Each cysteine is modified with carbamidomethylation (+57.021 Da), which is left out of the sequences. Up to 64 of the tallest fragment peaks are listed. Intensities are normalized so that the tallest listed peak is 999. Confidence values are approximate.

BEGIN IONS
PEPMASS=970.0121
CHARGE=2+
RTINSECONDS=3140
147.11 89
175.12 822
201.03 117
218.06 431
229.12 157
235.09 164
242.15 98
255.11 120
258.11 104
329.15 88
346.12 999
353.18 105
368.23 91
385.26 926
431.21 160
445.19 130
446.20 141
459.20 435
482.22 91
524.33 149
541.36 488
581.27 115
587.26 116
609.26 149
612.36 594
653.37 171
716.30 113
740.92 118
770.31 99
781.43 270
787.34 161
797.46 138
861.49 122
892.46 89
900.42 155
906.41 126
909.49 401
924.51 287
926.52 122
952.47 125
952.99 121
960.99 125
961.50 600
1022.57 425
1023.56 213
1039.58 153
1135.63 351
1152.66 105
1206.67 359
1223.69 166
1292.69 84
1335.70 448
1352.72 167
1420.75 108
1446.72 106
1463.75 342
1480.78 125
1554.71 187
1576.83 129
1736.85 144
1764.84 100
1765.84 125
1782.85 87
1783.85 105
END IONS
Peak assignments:
b3 346.12
y3 385.26
y1 175.12
precursor-NH3(2+) 961.50
y10(2+) 612.36
y4 541.36
b4 459.20
b2 218.06
y8-NH3 1022.57
y7-NH3 909.49
y6-NH3 781.43
y5-NH3 653.37
b7 787.34
a4 431.21
b8 900.42
y4-NH3 524.33
y13(2+) 797.46
y7 926.52
y14(2+) 861.49
y12(2+) 740.92
b5 587.26
b6 716.30
int(QE) 258.11
b7-NH3 770.31
int(QL) 242.15
y3-NH3 368.23
int(QEA) 329.15
What it could be: {"GCQLQEALLQQERPIR": "99%"}
Formula: C81H139N27O26S
Calculated monoisotopic mass: 1938.0105 Da
Share of listed intensity explained: 59%
From protein: Fibrinogen beta chain (FGB, P02675)
Species: Homo sapiens
Residues whose order the peaks leave open: G1-C2, Q10-E12, P14-I15

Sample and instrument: The sample derives from Homo sapiens. Sample conditions: clinical group: histologically normal; time: fetal; material: liver; extract: basic reversed-phase peptide fractionation; method: basic reversed-phase fractionation, LTQ Orbitrap Elite; fraction: 05. The experiment used HCD for fragmentation.